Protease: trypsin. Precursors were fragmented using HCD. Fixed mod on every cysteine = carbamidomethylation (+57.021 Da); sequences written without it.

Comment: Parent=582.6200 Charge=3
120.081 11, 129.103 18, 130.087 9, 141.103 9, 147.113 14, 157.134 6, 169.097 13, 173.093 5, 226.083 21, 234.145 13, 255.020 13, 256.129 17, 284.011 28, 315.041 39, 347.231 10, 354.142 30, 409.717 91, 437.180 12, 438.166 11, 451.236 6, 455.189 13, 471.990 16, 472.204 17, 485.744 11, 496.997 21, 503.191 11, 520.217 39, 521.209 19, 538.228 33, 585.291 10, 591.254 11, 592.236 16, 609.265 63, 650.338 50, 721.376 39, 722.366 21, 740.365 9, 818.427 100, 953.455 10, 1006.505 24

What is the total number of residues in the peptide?
Its length is 17 residues.

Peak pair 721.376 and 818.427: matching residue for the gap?
Subtraction gives 97.051, which matches the residue mass of proline (P) (97.053).

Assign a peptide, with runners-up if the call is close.
(-17.03)-QNQTTAISTPASSEISK
Confidence: 90%

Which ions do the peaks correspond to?
129.10 y1-H2O, 130.09 y1-NH3, 141.10 int(PA-CO), 147.11 y1, 169.10 int(PA), 173.09 int(TA), 226.08 b2, 234.15 y2, 256.13 int(PAS), 347.23 y3, 354.14 b3, 409.72 y8 2+, 437.18 b4-H2O, 438.17 b4-NH3, 451.24 y9-H2O 2+, 455.19 b4, 472.20 int(PASSE), 538.23 b5-H2O, 585.29 int(PASSEI), 609.27 b6-H2O, 650.34 y6, 721.38 y7, 740.37 b7, 818.43 y8, 1006.51 y10

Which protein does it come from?
E3 SUMO-protein ligase RanBP2 (RANBP2, P49792), residues 1753 to 1769.

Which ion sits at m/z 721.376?
The ion at m/z 721.376 is y7, corresponding to the last 7 residues (ASSEISK), charge 1+.

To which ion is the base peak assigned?
The peak at m/z 818.427 is y8: the last 8 residues (PASSEISK), charge 1+.